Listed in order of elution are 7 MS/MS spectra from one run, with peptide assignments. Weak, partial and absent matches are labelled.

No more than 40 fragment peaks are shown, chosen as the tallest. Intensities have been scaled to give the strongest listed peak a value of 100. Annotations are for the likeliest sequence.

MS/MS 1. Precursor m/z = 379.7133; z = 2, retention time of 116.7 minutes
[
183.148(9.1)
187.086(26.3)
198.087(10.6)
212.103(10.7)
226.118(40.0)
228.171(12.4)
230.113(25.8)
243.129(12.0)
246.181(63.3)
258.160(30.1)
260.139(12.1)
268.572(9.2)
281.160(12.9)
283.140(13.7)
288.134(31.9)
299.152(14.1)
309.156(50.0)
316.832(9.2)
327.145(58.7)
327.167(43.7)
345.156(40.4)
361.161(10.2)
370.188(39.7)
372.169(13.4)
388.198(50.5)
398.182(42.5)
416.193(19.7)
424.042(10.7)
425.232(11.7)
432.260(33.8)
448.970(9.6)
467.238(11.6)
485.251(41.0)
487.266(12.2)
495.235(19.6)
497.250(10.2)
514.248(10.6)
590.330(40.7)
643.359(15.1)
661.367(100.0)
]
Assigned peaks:
212.10 AGT-H2O internal
226.12 b3
228.17 y2-H2O
230.11 AGT internal
246.18 y2
309.16 b4-H2O
327.15 GTW-H2O internal
327.17 b4
345.16 GTW internal
416.19 AGTW internal
432.26 y3
495.24 b5-H2O
590.33 y5
643.36 y6-H2O
661.37 y6
Possible identities: {"PAGTWVK": "98%"}

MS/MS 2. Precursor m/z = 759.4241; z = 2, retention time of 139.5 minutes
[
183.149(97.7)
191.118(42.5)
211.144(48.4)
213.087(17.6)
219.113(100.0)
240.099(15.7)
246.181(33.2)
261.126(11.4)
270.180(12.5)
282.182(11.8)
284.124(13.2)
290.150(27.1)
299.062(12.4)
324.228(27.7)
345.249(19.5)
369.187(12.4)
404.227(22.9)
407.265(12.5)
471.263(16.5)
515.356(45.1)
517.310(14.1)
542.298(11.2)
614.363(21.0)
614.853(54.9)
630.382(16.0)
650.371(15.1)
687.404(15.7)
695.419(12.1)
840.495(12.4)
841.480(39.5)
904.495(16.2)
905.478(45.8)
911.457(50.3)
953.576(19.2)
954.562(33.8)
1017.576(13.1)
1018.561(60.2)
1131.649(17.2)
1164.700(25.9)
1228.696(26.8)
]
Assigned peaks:
183.15 PI-CO internal
191.12 a2
211.14 PI internal
219.11 b2
246.18 y2
261.13 LM[+15.9949] internal
270.18 GIV internal
282.18 API internal
290.15 b3
324.23 PIL internal
345.25 y3
471.26 PILM[+15.9949] internal
515.36 y5
542.30 PILM[+15.9949]A internal
614.85 y12 2+
630.38 y6
650.37 y13 2+
687.40 y7
841.48 y9-CH4SO
905.48 y9
954.56 y10-CH4SO
1018.56 y10
1131.65 y11
1164.70 y12-CH4SO
1228.70 y12
Possible identities: {"FAAPILM[+15.9949]AGN[+0.9840]GIVVK": "99%"}

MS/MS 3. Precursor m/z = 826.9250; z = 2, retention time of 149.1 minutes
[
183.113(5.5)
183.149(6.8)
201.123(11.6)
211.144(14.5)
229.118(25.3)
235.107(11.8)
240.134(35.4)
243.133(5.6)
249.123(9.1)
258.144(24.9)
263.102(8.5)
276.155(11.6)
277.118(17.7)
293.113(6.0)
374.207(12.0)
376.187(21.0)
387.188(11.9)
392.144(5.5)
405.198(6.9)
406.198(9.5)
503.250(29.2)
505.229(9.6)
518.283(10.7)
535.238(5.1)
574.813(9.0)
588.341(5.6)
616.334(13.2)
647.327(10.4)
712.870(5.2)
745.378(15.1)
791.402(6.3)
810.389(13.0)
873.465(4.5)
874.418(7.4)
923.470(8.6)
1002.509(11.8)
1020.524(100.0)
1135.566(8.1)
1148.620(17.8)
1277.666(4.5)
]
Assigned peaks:
183.15 PL-CO internal
201.12 a2
211.14 PL internal
229.12 b2
235.11 DF-CO internal
243.13 EL internal
249.12 FE-CO internal
258.14 y2-H2O
263.10 DF internal
276.16 y2
277.12 FE internal
293.11 YE internal
374.21 PLY internal
376.19 b3
387.19 y3-H2O
392.14 DFE internal
405.20 y3
406.20 LYE internal
503.25 PLYE internal
505.23 b4
518.28 y4
535.24 YELE internal
574.81 y9 2+
616.33 PLYEL internal
647.33 y5
712.87 y11 2+
745.38 PLYELE internal
810.39 y6
923.47 y7
1002.51 y8-H2O
1020.52 y8
1135.57 b9
1148.62 y9
1277.67 y10
Possible identities: {"LDFEKPLYELEEK": "99%"}

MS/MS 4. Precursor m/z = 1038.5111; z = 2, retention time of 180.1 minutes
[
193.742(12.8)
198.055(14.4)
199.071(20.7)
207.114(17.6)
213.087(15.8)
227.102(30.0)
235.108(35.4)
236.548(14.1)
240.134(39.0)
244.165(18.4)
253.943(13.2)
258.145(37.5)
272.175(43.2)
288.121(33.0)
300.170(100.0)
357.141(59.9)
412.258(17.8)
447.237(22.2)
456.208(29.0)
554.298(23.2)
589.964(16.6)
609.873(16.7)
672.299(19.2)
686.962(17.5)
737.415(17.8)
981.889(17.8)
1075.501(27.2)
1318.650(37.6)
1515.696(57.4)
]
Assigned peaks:
272.18 a2
300.17 b2
447.24 b3
1075.50 y9
1515.70 y13
Possible identities: {"LWFLPEVDLSATYDYSR via the M+1 peak": "75%", "something else": "25%"}

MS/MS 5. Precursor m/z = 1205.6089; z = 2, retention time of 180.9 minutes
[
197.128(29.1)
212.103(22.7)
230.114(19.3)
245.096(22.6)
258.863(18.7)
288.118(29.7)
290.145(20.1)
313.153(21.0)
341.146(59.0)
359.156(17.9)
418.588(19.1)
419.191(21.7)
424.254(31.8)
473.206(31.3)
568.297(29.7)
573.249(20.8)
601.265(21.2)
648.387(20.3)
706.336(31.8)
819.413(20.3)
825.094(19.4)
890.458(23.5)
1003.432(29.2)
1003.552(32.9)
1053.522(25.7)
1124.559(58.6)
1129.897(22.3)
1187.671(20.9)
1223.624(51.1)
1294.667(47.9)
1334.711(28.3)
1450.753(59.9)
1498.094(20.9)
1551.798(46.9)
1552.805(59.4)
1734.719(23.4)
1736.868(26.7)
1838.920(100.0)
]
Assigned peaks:
212.10 TGA-H2O internal
230.11 TGA internal
288.12 b3
290.15 y2
341.15 b4-H2O
359.16 b4
419.19 y3
706.34 y6
819.41 y7
890.46 y8
1053.52 y9
1124.56 y10
1223.62 y11
1294.67 y12
1450.75 y14
1551.80 y15
1552.81 y15 M+1
1838.92 y18
Possible identities: {"ETGALVSAETGVAVAYAISSLEDR via the M+1 peak": "99%"}

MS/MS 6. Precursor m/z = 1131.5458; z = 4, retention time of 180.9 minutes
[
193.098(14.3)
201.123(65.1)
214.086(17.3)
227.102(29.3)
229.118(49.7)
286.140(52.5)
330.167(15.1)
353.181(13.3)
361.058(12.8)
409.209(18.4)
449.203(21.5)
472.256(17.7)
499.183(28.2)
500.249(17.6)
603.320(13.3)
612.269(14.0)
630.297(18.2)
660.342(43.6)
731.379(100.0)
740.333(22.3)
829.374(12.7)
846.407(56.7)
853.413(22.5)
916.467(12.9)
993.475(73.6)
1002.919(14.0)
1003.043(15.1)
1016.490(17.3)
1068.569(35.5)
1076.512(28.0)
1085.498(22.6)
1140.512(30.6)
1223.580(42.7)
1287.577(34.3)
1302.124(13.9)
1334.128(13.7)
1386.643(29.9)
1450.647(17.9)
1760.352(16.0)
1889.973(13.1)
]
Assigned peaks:
201.12 a2
227.10 PE internal
229.12 b2
286.14 b3
330.17 DIT internal
449.20 b4
499.18 GYYD internal
603.32 y5
612.27 b5
660.34 y6
731.38 y7
740.33 PNRENE internal
829.37 y8-NH3
846.41 y8
993.48 y9
1076.51 y10-CH4SO
1085.50 y18 2+
1140.51 y10
1223.58 y11-CH4SO
1287.58 y11
1386.64 y12-CH4SO
1450.65 y12
Possible identities: {"DIGYYDITPEISLNYVPNRENELYSLYFM[+15.9949]FDAGSNLNR via the M+1 peak": "45%", "DIGYYDITPEISLNYVPN[+0.9840]RENELYSLYFM[+15.9949]FDAGSNLNR": "25%", "DIGYYDITPEISLNYVPNREN[+0.9840]ELYSLYFM[+15.9949]FDAGSNLNR": "15%", "something else": "15%"}
Either deamidation, or the instrument picked a heavier isotope.

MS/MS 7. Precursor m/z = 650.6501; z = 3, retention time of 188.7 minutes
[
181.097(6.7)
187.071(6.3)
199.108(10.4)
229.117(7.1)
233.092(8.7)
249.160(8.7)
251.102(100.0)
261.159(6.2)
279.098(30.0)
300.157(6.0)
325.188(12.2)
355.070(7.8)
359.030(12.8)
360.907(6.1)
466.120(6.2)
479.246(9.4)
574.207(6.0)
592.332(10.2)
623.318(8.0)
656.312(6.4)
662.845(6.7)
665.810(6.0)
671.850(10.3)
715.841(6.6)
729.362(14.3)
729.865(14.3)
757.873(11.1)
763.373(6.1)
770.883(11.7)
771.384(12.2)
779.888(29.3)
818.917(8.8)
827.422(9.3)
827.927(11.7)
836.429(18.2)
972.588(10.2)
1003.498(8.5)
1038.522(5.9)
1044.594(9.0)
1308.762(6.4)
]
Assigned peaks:
251.10 a2
261.16 LF internal
279.10 b2
300.16 ELG internal
479.25 y5
592.33 y6
729.36 y13 2+
729.87 y13 2+ M+1
770.88 y14-H2O 2+
771.38 y14-H2O 2+ M+1
779.89 y14 2+
827.42 y15-H2O 2+
827.93 y15-H2O 2+ M+1
836.43 y15 2+
1044.59 y10
Possible identities: {"DYLTDLFPIIELGTSSK, carrying a calcium ion in place of two protons (+37.947 Da) at an undetermined site": "40%", "something else": "60%"}

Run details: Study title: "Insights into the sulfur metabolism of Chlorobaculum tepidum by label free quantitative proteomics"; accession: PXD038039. Organism of origin: Chlorobaculum tepidum TLS. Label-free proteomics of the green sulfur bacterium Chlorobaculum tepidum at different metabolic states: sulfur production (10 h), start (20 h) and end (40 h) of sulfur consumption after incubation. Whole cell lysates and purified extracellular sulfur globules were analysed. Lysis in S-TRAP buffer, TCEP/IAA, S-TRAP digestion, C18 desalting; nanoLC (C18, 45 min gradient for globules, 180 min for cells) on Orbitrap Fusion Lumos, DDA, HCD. Recorded for this sample: material: whole cell lysate; time: 40 hours post incubation. Digestion was done with trypsin. The fragmentation method was HCD.